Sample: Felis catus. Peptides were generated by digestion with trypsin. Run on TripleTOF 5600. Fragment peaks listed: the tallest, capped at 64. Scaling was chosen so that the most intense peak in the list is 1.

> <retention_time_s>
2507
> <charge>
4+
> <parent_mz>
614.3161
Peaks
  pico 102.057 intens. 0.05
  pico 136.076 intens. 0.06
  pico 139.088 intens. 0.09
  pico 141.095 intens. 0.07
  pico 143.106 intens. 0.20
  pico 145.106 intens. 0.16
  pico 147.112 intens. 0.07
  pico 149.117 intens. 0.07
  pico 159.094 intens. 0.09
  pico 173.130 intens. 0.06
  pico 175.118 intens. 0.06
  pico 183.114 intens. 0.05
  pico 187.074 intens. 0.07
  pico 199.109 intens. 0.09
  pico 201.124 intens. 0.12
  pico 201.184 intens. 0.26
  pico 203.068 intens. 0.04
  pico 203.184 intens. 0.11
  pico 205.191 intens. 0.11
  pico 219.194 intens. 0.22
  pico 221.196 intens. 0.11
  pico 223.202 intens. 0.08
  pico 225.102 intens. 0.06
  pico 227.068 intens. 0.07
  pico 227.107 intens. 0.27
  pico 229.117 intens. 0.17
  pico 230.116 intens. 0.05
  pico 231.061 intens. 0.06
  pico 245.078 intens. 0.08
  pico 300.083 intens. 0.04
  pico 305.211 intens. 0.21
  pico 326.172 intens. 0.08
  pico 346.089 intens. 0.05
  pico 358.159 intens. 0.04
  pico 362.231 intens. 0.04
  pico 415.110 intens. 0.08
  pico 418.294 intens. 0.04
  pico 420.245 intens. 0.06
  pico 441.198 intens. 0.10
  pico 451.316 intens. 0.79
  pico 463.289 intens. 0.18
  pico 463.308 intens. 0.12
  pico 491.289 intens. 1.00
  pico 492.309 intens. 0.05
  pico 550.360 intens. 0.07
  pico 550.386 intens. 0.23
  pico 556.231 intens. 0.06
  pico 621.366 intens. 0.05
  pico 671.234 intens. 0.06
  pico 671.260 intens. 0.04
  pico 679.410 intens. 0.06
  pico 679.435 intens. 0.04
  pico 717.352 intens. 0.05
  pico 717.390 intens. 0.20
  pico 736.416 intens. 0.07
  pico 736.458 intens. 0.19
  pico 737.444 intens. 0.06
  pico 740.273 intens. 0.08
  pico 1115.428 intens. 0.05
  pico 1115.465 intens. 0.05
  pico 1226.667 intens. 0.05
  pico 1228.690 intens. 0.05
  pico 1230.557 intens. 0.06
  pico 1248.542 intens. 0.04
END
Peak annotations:
ion	m/z
y1	451.316
y2	550.386
y3	679.435
y4	736.458
b1	491.289
b3	717.390
b8-H2O	1230.557
a1	463.289
internal PEV	326.172
internal DDD	346.089
internal IED	358.159
internal PEVD	441.198
Imm-E	102.057
Imm-W	159.094
intact tag	305.211
First choice: [iTRAQ8plex]-WPEVDDDSIEDLGEVK[iTRAQ8plex]
Posterior probability: 90%
Other candidates: none
PTMs: an iTRAQ 8-plex tag on the N-terminus and an iTRAQ 8-plex tag on K16 | Elemental formula: C94[13C]14H168N24[15N]2O38 | Calculated monoisotopic mass: 2453.2423 Da | Mass error: -2.9 ppm | Backbone bonds with an ion: 6 of 15 | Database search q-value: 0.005 | Protein: Density-regulated protein (CZIB, A0ABI7YPF8) | Position in protein: 249-264 | Protein's organism: Felis catus | Measured neutral mass: 2453.235 Da | Order not shown by the fragments: P2-E3, V4-L12